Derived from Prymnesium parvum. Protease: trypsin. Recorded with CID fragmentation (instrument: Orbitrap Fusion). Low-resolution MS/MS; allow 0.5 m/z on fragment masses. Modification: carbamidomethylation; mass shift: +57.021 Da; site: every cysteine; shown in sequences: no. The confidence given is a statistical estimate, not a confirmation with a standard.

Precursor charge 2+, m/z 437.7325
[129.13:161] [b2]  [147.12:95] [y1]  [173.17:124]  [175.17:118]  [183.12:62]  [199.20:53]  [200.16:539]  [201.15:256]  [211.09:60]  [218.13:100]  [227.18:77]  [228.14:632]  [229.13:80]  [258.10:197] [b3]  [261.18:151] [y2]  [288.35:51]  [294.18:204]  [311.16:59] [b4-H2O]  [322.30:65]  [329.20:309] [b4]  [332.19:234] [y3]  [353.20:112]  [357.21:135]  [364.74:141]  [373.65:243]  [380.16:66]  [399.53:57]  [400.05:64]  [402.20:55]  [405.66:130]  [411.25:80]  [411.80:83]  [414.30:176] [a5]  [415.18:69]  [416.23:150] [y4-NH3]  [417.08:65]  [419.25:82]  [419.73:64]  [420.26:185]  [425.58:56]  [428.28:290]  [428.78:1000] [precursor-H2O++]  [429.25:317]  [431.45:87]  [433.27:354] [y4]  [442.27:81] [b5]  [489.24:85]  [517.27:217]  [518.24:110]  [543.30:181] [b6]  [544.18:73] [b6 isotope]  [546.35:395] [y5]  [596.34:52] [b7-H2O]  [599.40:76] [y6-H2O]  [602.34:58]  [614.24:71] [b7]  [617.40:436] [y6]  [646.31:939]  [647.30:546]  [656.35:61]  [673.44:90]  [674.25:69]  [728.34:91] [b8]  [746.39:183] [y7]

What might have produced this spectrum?
GAEALTANK (99%)

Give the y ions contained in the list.
y1, y2, y3, y4, y5, y6 and y7.

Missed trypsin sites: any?
No missed sites.

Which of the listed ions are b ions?
b2, b3, b4, b5, b6, b7 and b8.

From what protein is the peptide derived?
Uncharacterized protein (AB1Y20_019799, A0AB34JVG9), residues 171 to 179.